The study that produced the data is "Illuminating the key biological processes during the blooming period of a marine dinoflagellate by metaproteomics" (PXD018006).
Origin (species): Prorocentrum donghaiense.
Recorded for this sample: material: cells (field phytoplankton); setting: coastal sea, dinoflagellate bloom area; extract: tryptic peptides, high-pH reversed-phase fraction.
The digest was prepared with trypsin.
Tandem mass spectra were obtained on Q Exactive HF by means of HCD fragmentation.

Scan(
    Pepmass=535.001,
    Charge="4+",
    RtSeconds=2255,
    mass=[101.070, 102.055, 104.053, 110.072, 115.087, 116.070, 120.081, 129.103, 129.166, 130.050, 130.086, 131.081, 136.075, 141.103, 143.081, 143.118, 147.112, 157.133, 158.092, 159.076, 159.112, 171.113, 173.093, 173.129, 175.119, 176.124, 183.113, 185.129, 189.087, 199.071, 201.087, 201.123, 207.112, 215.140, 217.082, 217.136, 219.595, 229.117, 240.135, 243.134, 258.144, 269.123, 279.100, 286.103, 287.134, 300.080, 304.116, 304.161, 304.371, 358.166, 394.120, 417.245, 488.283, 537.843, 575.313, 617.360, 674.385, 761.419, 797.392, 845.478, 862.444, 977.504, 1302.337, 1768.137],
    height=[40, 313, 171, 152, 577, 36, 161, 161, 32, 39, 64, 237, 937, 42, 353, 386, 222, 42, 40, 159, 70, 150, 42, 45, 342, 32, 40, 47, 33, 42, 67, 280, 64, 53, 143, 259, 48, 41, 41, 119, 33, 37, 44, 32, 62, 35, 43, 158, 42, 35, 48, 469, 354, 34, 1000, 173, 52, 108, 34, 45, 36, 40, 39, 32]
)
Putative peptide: AAYDDMHKDLSESVSALER - near certain, 99%
Mods: none | Theoretical neutral mass: 2135.9793 Da | Matched intensity: 72% | Measured neutral mass: 2135.975 Da
Assignments: imm(E) = 102.055; imm(M) = 104.053; imm(H) = 110.072; a2+ = 115.087; internal SA-CO = 131.081; imm(Y) = 136.075; b2+ = 143.081; internal AL-CO = 157.133; y1-NH3+ = 158.092; internal SA = 159.076; internal LS-CO = 173.129; y1+ = 175.119; y1+ isotope = 176.124; internal LS-H2O = 183.113; internal AL = 185.129; internal SE-CO = 189.087; internal SE-H2O = 199.071; internal LS = 201.123; internal LE-CO = 215.140; internal SE = 217.082; internal DL = 229.117; internal VSA-H2O = 240.135; internal LE = 243.134; internal VSA = 258.144; internal YD = 279.100; internal SES-H2O = 286.103; y2-NH3+ = 287.134; internal SES = 304.116; y2+ = 304.161; y3+ = 417.245; y4+ = 488.283; y5+ = 575.313; y6+ = 674.385; y7+ = 761.419